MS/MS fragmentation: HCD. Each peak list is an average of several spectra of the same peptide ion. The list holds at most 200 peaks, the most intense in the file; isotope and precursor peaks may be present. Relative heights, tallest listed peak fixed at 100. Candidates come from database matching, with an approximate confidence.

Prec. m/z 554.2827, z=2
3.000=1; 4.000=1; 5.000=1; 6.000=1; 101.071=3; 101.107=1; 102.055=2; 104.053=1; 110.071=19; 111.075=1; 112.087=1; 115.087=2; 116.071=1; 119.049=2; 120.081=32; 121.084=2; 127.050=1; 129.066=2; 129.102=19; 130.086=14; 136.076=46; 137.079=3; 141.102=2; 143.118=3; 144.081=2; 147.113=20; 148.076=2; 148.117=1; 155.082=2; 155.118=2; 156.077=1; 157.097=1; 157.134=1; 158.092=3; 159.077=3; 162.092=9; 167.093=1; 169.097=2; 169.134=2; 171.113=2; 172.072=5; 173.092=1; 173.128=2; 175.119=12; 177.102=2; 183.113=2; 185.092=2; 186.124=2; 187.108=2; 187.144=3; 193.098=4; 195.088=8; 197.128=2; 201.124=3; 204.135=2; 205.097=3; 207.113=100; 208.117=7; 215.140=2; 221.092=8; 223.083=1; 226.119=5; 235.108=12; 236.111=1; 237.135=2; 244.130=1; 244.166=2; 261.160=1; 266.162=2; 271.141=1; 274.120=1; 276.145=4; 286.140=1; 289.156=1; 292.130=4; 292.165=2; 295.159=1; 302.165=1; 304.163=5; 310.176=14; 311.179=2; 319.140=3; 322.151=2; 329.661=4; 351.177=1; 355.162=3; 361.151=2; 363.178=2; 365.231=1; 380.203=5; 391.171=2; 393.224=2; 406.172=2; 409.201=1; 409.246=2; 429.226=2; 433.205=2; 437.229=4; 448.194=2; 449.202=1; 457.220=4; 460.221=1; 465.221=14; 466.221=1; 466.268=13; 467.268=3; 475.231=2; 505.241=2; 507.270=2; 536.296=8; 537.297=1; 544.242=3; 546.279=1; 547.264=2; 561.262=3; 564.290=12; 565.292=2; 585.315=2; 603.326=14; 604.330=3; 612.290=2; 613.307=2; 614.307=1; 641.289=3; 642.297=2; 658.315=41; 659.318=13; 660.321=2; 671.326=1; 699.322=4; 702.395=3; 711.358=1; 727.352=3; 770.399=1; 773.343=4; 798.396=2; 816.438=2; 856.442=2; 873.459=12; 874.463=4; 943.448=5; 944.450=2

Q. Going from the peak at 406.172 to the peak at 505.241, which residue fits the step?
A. Gap: 99.069 | Match: valine (V) | Residue mass: 99.068

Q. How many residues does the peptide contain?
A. The peptide has 10 residues.

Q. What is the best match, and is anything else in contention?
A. SFGNVHGVYK
Confidence: very strong, 99%

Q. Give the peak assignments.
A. immonium K 101.107 | immonium H 110.071 | immonium H M+1 111.075 | immonium F 120.081 | immonium F M+1 121.084 | y1-18 129.102 | y1-17 130.086 | immonium Y 136.076 | immonium Y M+1 137.079 | y1 147.113 | y1 M+1 148.117 | GV internal 157.097 | HG-28 internal 167.093 | GN internal 172.072 | FG-28 internal 177.102 | HG internal 195.088 | FG internal 205.097 | a2 207.113 | a2 M+1 208.117 | b2 235.108 | b2 M+1 236.111 | VH internal 237.135 | GNV internal 271.141 | b3-18 274.120 | b3 292.130 | y2-18 292.165 | y5(2+) 302.165 | y2 310.176 | y2 M+1 311.179 | FGN internal 319.140 | NVH internal 351.177 | VHGV internal 393.224 | b4 406.172 | y3 409.246 | y8(2+) 437.229 | HGVY internal 457.220 | y4 466.268 | y4 M+1 467.268 | b5 505.241 | y5 603.326 | y5 M+1 604.330 | a7 671.326 | b7 699.322 | y6 702.395 | a8 770.399 | b8 798.396 | y7 816.438 | y8 873.459 | y8 M+1 874.463 | b9-18 943.448 | b9-18 M+1 944.450

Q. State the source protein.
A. Fructose-bisphosphate aldolase class 2 (fbaA, P0AB71), residues 222 to 231.

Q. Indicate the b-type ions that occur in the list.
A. b2, b3, b4, b5, b7 and b8.